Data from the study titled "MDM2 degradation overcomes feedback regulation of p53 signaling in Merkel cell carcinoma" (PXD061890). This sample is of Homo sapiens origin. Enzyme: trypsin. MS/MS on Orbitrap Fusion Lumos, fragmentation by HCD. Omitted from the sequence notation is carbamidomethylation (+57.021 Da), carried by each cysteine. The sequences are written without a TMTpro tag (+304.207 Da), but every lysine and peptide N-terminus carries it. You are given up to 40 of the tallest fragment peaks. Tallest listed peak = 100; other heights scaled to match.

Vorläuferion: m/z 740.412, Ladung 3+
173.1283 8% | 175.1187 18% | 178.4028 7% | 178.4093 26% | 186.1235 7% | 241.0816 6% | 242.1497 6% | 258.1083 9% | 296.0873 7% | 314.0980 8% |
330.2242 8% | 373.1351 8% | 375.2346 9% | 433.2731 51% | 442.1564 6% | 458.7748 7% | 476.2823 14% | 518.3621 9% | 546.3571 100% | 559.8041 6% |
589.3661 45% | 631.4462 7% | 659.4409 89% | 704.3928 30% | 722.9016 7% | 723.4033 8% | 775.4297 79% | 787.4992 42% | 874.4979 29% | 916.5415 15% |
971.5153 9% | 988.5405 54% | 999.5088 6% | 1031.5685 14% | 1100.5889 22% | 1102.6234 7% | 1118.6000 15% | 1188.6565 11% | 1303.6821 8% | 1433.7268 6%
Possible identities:
#1 QLLQEDSLNVADLTSLR - secure, 99%
Chemical formula: C89[13C]7H164N24[15N]2O33
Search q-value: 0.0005
Measured neutral mass: 2218.214 Da
Cleavage: one end was not made by the enzyme
Order taken from the database: S15-L16
Annotated peaks:
ion	m/z
b2	546.3571
b3	659.4409
y7	775.4297
y9	988.5405
b1	433.2731
y5	589.3661
b4	787.4992
y6	704.3928
y8	874.4979
b7-H2O	1100.5889
y1	175.1187
b7	1118.6000
b5	916.5415
b6	1031.5685
y4	476.2823
y11	1188.6565
y9-NH3	971.5153
QE internal	258.1083
y3	375.2346
a2	518.3621
y12	1303.6821
QED internal	373.1351
a3	631.4462
LQ internal	242.1497